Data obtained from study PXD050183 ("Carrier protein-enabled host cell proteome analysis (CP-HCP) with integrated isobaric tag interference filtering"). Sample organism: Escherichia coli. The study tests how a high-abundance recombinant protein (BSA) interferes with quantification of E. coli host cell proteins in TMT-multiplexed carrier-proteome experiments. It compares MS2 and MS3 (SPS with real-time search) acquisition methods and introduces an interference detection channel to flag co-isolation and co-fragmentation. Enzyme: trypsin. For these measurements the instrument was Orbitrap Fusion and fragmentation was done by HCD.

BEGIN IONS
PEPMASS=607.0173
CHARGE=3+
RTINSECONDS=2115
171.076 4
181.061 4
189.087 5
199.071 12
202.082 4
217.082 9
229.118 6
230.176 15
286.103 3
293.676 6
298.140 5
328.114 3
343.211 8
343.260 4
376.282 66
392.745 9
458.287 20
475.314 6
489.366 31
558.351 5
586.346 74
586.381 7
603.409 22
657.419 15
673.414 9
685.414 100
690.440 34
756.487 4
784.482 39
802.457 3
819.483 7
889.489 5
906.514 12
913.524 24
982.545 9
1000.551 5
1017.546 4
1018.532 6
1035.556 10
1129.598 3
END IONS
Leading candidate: [TMT6plex]-IDQVVESESNLK[TMT6plex] (confident, 99%)
Mods: a TMT 6/10/11-plex tag on the N-terminus and a TMT 6/10/11-plex tag on K12
Elemental formula: C73[13C]8H137N17[15N]2O27
Calculated monoisotopic mass: 1818.0140 Da
Share of listed intensity explained: 90%
Bonds covered: 11 of 11
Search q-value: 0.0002
From protein: Protein YciF (yciF, P21362)
Observed mass: 1818.030 Da
Fragment ions:
376.282 → y1+
489.366 → y2+
603.409 → y3+
690.440 → y4+
819.483 → y5+
906.514 → y6+
1035.556 → y7+
343.260 → b1+
458.287 → b2+
586.346 → b3+
685.414 → b4+
784.482 → b5+
913.524 → b6+
1000.551 → b7+
1129.598 → b8+
586.381 → y3-NH3+
673.414 → y4-NH3+
802.457 → y5-NH3+
889.489 → y6-NH3+
1017.546 → y7-H2O+
1018.532 → y7-NH3+
982.545 → b7-H2O+
558.351 → a3+
657.419 → a4+
756.487 → a5+
189.087 → int(ES-CO)
199.071 → int(ES-H2O)
202.082 → int(SN)
217.082 → int(ES)
229.118 → int(VE)